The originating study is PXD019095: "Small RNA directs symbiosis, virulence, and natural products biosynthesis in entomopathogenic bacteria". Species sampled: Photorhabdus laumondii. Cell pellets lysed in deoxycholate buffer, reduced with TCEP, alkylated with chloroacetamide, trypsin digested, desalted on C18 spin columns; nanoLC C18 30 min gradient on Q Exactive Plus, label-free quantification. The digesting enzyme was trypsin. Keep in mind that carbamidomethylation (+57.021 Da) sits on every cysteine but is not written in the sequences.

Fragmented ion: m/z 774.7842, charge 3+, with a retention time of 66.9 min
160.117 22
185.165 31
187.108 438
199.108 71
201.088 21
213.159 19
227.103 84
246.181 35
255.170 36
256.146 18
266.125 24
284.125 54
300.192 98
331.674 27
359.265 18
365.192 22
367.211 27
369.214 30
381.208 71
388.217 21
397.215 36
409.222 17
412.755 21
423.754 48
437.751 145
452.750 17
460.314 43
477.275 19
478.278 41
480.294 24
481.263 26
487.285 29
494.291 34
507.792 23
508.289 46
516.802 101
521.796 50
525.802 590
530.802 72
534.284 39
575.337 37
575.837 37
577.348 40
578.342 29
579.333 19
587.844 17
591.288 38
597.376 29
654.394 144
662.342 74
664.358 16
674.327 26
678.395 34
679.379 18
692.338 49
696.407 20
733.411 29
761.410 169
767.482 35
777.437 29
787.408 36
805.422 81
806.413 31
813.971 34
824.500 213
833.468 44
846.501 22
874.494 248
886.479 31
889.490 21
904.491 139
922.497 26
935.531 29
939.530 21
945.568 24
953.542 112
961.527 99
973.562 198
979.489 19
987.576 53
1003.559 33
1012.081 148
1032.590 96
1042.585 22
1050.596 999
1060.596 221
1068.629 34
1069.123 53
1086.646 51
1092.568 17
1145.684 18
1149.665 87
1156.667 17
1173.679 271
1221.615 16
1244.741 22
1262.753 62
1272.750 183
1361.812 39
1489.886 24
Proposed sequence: SVLPWLHQVLVPEGIGHTLVK (very high)
Modified residues: none
Formula: C110H176N28O27
Theoretical neutral mass: 2321.3260 Da
Error: +2.1 ppm
Intensity explained: 74%
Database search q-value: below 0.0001
Protein's organism: Photorhabdus laumondii
Precursor neutral mass: 2321.331 Da
Annotation:
246.181 y2
359.265 y3
460.314 y4
597.376 y5
654.394 y6
767.482 y7
824.500 y8
412.755 y8++
953.542 y9
477.275 y9++
1050.596 y10
525.802 y10++
1149.665 y11
575.337 y11++
1262.753 y12
1361.812 y13
1489.886 y14
813.971 y15++
1012.081 y18++
1068.629 y19++
187.108 b2
300.192 b3
696.407 b6
833.468 b7
961.527 b8
481.263 b8++
1060.596 b9
530.802 b9++
1173.679 b10
1272.750 b11
935.531 y9-H2O
1032.590 y10-H2O
516.802 y10-H2O++
1244.741 y12-H2O
1003.559 y18-NH3++
678.395 b6-H2O
1042.585 b9-H2O
521.796 b9-H2O++
578.342 b10-H2O++
1145.684 a10
185.165 int. VL-CO
199.108 int. PE-CO
213.159 int. VL
227.103 int. PE
266.125 int. HQ
284.125 int. PEG
365.192 int. HQV
397.215 int. PEGI
409.222 int. IGHT
478.278 int. LHQV
534.284 int. PWLH
591.288 int. PEGIGH
662.342 int. PWLHQ
761.410 int. PWLHQV
575.837 y11++ iso1
1069.123 y19++ iso1